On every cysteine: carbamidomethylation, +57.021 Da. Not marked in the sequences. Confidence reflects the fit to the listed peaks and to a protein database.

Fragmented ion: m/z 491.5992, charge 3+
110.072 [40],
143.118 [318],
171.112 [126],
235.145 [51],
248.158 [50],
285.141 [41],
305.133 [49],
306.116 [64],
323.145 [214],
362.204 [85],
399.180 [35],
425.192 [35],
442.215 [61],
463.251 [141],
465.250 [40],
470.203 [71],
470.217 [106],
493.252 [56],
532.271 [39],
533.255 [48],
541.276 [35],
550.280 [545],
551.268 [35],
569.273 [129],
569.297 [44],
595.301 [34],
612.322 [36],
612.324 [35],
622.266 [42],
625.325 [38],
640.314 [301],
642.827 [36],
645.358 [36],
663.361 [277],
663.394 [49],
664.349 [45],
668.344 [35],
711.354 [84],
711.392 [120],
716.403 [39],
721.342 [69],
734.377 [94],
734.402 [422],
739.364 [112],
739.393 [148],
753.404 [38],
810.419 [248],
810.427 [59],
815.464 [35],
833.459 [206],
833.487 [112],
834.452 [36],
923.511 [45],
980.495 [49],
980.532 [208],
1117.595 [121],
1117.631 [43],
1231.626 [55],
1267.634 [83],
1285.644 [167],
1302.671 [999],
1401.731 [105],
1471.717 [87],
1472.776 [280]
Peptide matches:
1. AVANHFVALSTNTK - 99%
Modifications: none
Elemental formula: C65H105N19O20
Theoretical neutral mass: 1471.7783 Da
Precursor error: -1.7 ppm
Bond coverage: 12 of 13
Neutral mass: 1471.776 Da
Residues the ladder does not order: T13-K14
Peak annotations: 248.158: y2 +TK; 362.204: y3 +N; 463.251: y4 +T; 550.280: y5 +S; 663.361: y6 +L; 734.402: y7 +A; 833.459: y8 +V; 980.532: y9 +F; 1117.595: y10 +H; 1231.626: y11 +N; 1302.671: y12 +A; 1401.731: y13 +V; 171.112: b2 +AV; 493.252: b5 +ANH; 640.314: b6 +F; 739.393: b7 +V; 810.427: b8 +A; 923.511: b9 +L; 532.271: y5-H2O; 533.255: y5-NH3; 645.358: y6-H2O; 716.403: y7-H2O; 815.464: y8-H2O; 1285.644: y12-NH3; 642.827: y12-H2O++; 143.118: a2; 612.322: a6; 711.392: a7; 1472.776: precursor; 323.145: internal-ANH; 110.072: Imm-H

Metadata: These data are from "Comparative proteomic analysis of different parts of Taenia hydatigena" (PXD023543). The sample derives from Taenia hydatigena. The sample was digested using trypsin. Instrument used: TripleTOF 5600.